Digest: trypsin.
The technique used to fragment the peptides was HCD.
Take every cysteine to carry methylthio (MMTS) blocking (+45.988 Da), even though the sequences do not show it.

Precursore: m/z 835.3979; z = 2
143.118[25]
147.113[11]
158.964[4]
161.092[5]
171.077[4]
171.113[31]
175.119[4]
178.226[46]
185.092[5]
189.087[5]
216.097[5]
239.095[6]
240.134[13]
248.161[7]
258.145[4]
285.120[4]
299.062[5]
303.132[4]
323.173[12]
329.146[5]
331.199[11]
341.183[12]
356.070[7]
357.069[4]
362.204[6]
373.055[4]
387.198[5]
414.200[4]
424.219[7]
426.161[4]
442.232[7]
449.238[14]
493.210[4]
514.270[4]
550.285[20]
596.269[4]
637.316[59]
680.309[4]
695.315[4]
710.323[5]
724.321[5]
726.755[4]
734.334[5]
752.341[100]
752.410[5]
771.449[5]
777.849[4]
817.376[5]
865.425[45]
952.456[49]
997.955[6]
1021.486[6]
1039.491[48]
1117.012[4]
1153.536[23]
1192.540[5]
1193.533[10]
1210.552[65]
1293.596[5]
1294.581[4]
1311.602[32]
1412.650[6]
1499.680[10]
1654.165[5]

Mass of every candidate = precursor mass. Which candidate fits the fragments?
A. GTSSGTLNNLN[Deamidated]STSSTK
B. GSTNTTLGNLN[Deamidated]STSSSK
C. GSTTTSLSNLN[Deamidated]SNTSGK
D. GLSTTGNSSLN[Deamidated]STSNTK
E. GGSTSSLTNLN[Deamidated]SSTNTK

Answer: D, GLSTTGNSSLN[Deamidated]STSNTK. b and y ions with a match: 3 for A, 1 for B, 1 for C, 17 for D and 8 for E.

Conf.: confident
Labelled peaks: 143.118 is a2, 147.113 is y1, 161.092 is internal ST-CO, 171.077 is internal ST-H2O, 171.113 is b2, 189.087 is internal ST, 216.097 is internal NT, 240.134 is b3-H2O, 248.161 is y2, 258.145 is b3, 285.120 is internal TSN-H2O, 303.132 is internal TSN, 341.183 is b4-H2O, 362.204 is y3, 442.232 is b5-H2O, 449.238 is y4, 550.285 is y5, 637.316 is y6, 734.334 is y7-H2O, 752.341 is y7, 865.425 is y8, 952.456 is y9, 1021.486 is y10-H2O, 1039.491 is y10, 1153.536 is y11, 1192.540 is y12-H2O, 1193.533 is y12-NH3, 1210.552 is y12, 1293.596 is y13-H2O, 1294.581 is y13-NH3, 1311.602 is y13, 1412.650 is y14, 1499.680 is y15